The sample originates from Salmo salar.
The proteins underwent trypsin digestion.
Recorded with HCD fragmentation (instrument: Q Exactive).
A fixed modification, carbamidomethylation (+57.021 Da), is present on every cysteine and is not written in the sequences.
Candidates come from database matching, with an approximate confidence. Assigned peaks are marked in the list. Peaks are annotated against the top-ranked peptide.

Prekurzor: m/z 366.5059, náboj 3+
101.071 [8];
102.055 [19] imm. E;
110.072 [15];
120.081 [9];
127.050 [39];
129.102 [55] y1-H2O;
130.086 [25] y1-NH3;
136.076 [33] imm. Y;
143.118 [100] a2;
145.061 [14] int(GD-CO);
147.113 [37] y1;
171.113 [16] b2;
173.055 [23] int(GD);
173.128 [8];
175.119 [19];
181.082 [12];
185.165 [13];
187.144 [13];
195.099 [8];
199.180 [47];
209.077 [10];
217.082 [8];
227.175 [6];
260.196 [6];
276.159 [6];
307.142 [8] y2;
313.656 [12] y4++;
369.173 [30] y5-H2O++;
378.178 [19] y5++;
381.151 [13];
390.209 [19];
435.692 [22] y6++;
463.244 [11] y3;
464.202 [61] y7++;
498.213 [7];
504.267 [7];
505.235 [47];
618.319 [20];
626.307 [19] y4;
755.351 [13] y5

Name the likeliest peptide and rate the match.
1) AVGDEYRCK (99%)

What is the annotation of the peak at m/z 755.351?
Peak at m/z 755.351, assigned y5: the last 5 residues (EYRCK), charge 1+.

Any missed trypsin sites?
1 left uncut: after R7.

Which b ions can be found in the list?
b2.